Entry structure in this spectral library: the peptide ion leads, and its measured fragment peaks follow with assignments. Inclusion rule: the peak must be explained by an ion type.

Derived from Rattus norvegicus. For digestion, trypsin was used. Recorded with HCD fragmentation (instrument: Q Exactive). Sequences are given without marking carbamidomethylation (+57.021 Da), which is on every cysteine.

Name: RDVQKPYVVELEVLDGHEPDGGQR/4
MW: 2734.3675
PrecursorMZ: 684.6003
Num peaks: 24
175.119 14 y1
195.088 7 int GH
215.140 7 int EL-CO
229.119 10 int VE
233.128 20 int PY-CO
243.135 8 int EL
261.123 27 int PY
360.191 17 int PYV
371.203 9 b3
417.220 38 y4
444.241 7 b7++
471.258 10 int DVQK
493.776 8 b8++
499.261 31 b4
627.358 47 b5
629.299 100 y6
704.827 8 y13++
758.341 28 y7
761.364 9 y14++
825.890 8 y15++
875.419 14 y16++
952.417 16 y9
1067.446 16 y10
1180.538 16 y11
Match probability: 99%

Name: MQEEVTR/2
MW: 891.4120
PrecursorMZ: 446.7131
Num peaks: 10
158.093 20 y1-NH3
175.119 61 y1
243.079 18 b2-NH3
260.106 19 b2
276.165 17 y2
375.235 22 y3
504.278 32 y4
633.320 100 y5
744.352 36 y6-NH3
761.380 34 y6
Match probability: 99%

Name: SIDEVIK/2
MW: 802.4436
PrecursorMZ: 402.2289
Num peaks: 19
147.113 17 y1
173.129 100 a2
183.113 2 b2-H2O
185.165 4 int VI-CO
201.124 11 b2
213.159 2 int VI
217.081 5 int DE-CO
229.119 4 int ID
242.188 3 y2-H2O
245.076 26 int DE
260.197 16 y2
316.152 3 b3
344.145 21 int DEV
359.264 4 y3
457.229 2 int IDEV
488.309 4 y4
585.326 1 y5-H2O
603.333 36 y5
716.418 3 y6
Match probability: 99%